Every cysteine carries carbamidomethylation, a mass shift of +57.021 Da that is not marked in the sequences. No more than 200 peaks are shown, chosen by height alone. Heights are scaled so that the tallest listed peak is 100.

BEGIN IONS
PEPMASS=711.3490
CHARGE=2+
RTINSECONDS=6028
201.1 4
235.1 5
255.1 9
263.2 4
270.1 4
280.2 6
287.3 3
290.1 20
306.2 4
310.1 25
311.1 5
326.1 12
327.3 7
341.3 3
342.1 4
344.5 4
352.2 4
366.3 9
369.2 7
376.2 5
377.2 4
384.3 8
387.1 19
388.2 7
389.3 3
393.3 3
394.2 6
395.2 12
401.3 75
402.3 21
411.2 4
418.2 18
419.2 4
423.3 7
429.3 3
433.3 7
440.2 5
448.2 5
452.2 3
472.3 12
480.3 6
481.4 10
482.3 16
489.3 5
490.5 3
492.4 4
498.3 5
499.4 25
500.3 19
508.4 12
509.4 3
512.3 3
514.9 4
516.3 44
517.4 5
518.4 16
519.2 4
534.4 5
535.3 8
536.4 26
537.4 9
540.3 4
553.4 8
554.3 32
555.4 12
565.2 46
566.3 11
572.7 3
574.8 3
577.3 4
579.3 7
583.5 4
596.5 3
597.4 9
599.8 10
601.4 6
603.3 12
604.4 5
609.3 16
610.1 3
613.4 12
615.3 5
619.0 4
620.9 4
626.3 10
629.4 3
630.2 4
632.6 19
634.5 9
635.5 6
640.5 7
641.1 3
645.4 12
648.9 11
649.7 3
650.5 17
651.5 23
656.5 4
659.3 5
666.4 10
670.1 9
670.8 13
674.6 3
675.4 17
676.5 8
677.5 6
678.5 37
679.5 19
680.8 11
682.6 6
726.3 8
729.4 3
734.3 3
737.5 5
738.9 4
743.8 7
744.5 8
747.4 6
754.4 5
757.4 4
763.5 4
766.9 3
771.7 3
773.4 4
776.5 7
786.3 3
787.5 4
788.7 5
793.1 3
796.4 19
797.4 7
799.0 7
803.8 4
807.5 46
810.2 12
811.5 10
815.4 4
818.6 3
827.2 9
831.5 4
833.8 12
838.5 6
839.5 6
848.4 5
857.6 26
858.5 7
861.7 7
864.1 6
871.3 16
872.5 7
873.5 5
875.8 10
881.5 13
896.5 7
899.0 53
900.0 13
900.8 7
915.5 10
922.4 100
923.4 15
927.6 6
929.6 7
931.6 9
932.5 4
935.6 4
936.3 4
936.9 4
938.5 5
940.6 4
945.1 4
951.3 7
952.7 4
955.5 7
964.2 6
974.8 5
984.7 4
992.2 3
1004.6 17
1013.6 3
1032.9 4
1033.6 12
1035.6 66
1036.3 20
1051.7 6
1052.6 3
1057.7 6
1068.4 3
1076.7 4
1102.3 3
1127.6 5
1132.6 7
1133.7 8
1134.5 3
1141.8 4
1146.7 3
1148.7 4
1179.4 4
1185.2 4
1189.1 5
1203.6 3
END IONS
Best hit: no confident match
Measured neutral mass: 1420.683 Da

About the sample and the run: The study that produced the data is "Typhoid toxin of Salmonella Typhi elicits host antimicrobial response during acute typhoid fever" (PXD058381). Source species: Homo sapiens. Recorded for this sample: material: blood plasma, immunodepleted of 14 abundant proteins. Digestion enzyme: trypsin. Tandem mass spectra were obtained on LTQ Orbitrap Elite by means of CID fragmentation. Fragment tolerance: 0.5 m/z.